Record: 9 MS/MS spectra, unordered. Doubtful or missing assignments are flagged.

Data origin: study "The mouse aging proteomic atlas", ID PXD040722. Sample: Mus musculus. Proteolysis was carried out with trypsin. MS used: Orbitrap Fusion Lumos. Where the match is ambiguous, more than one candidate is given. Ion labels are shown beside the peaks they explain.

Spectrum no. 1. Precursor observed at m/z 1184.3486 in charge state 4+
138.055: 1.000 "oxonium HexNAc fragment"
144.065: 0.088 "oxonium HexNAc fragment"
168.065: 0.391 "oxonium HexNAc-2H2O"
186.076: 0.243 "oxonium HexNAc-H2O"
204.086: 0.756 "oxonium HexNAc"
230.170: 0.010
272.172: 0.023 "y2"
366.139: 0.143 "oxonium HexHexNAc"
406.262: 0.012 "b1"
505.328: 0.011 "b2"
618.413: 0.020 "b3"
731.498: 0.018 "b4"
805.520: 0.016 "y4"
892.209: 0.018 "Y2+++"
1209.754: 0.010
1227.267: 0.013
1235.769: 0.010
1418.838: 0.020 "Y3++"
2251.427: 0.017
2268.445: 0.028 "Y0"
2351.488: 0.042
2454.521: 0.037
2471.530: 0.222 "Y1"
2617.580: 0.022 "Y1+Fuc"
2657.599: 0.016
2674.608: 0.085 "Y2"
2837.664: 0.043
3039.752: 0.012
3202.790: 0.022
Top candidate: (tmtpro)-TVLISK(tmtpro)NVTK(tmtpro)PR with an N-glycan of about 2466 Da, composition not settled (confidence 90%)

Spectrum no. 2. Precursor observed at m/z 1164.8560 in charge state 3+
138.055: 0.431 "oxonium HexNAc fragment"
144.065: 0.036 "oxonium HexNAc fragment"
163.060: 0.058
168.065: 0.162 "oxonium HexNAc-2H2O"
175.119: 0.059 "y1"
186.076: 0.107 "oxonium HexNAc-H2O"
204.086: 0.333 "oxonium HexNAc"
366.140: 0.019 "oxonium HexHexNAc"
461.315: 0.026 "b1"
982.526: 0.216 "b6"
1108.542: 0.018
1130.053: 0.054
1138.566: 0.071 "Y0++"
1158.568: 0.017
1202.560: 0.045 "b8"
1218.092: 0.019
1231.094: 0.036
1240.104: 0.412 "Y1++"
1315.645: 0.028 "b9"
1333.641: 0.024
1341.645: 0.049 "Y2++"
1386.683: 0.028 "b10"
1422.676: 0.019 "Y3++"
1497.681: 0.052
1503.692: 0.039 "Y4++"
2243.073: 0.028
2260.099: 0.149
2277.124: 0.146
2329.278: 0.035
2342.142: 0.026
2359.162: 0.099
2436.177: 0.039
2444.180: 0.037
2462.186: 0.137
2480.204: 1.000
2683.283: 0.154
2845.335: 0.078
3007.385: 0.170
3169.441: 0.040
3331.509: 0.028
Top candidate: [+304.2071]-RGTFTDC[+45.9877]ALAN[+1216.4229]MTQQIR (confidence 90%)

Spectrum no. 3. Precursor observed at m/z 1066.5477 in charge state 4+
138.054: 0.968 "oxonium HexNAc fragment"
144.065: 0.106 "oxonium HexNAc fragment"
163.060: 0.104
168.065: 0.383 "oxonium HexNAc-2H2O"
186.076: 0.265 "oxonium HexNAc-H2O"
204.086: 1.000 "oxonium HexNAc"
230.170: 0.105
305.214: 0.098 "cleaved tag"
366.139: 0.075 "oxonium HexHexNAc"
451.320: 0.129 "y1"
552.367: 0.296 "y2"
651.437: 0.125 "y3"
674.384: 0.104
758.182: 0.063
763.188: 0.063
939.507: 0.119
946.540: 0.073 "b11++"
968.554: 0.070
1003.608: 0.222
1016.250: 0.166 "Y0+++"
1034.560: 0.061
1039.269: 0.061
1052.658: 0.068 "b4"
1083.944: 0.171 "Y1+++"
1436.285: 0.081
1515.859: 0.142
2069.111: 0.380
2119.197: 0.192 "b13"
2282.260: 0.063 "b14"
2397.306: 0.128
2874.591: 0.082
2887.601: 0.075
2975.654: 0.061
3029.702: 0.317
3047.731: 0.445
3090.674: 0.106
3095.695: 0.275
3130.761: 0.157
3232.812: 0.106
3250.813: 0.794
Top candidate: (tmtpro)-ESK(tmtpro)VPTREENLQVYN(HexNAc2Hex5)VTK(tmtpro) (confidence 90%)

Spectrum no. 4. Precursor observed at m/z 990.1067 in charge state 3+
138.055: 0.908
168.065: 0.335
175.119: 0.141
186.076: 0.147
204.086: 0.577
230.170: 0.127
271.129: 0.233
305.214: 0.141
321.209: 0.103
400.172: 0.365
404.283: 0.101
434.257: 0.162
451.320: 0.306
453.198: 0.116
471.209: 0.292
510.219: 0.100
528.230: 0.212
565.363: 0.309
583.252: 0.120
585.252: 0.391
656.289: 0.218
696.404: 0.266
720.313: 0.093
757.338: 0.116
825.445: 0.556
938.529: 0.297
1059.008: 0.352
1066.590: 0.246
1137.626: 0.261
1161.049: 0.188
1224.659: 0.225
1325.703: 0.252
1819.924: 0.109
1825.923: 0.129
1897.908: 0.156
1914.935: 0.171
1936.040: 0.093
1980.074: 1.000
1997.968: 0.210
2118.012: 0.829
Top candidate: unknown

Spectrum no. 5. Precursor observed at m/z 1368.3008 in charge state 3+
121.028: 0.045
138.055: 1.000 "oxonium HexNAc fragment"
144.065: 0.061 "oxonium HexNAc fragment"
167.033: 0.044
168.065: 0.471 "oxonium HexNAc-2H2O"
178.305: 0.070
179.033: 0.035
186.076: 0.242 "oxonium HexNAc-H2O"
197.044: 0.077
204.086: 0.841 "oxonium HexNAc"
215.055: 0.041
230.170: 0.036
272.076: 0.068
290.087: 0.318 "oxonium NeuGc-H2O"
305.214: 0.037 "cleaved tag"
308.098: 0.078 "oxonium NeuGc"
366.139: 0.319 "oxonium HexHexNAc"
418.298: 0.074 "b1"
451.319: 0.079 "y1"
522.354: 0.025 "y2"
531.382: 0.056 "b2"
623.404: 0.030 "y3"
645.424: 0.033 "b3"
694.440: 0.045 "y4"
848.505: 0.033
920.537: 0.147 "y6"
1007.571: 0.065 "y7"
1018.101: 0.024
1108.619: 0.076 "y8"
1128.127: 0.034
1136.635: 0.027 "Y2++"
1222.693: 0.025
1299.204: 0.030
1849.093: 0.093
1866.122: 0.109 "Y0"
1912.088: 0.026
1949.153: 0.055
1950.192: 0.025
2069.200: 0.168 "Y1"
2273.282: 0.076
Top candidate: (tmtpro)-LLN(HexNAc4Hex5NeuGc2)LTSPEATAK(tmtpro) (confidence 90%)

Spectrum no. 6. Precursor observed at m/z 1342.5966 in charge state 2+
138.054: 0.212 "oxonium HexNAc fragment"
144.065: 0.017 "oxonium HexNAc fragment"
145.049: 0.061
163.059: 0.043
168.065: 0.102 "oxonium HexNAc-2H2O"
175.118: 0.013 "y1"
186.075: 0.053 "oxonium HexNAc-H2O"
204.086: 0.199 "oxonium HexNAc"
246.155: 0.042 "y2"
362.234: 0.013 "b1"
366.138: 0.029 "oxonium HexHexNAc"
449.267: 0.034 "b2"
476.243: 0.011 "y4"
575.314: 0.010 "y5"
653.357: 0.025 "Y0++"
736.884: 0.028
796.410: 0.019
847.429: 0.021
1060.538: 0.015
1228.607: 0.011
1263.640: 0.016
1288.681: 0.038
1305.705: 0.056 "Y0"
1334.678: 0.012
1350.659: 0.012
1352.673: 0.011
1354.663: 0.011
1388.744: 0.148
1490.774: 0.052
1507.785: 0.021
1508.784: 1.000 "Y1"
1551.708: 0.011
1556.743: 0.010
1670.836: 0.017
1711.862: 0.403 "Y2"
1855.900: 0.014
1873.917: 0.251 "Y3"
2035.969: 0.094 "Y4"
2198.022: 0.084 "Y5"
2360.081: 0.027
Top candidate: (tmtpro)-GSPAN(HexNAc2Hex6)VTEAR (confidence 90%)

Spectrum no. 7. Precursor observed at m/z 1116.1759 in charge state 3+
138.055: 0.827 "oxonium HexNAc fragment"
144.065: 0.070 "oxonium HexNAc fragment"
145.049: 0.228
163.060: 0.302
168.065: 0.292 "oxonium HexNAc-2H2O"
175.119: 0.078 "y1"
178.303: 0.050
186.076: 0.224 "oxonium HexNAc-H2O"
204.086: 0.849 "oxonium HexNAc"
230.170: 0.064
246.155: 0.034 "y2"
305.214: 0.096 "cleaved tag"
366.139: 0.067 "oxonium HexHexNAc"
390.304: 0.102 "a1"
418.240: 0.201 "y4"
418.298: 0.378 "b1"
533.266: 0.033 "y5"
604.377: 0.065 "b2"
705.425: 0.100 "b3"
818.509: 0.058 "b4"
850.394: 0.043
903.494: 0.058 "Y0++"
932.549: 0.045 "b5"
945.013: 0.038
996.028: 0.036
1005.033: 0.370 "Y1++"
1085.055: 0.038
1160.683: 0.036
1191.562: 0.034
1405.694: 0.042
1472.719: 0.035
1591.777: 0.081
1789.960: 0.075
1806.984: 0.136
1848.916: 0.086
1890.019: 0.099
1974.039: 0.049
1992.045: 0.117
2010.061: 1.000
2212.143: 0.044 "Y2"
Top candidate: (tmtpro)-IWTLNQVN(HexNAc2Hex7)DTAAR (confidence 90%)

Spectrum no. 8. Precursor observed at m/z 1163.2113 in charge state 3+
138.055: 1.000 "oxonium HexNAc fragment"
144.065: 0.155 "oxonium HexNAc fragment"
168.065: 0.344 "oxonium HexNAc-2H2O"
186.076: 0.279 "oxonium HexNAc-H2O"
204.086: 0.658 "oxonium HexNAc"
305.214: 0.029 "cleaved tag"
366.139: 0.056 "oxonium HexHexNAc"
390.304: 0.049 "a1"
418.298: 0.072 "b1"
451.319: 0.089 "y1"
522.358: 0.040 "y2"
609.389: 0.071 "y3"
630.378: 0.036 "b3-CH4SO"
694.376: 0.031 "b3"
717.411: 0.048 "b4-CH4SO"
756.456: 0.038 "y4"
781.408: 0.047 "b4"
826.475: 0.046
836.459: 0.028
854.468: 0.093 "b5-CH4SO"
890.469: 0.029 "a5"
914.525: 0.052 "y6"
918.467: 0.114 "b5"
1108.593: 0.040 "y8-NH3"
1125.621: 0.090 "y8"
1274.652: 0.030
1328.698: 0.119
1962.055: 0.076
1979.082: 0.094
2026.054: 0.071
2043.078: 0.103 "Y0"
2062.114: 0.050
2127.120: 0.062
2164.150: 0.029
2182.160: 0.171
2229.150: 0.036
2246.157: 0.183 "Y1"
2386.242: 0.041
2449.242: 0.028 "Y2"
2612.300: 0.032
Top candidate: (tmtpro)-IM(ox)ESHPNGTFSAK(tmtpro), glycosylated (about 1445 Da of glycan, composition uncertain) (confidence 90%)

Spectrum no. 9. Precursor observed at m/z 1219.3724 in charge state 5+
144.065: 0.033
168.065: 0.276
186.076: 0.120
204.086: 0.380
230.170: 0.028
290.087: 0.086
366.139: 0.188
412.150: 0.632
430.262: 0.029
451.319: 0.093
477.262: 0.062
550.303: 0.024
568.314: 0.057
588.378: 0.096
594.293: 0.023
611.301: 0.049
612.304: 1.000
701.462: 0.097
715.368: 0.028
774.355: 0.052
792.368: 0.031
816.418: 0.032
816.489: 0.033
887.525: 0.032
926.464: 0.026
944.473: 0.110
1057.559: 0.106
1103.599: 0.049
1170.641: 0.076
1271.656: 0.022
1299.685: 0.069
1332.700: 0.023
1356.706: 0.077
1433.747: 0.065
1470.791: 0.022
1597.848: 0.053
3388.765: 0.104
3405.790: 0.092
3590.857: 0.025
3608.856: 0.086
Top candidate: not identified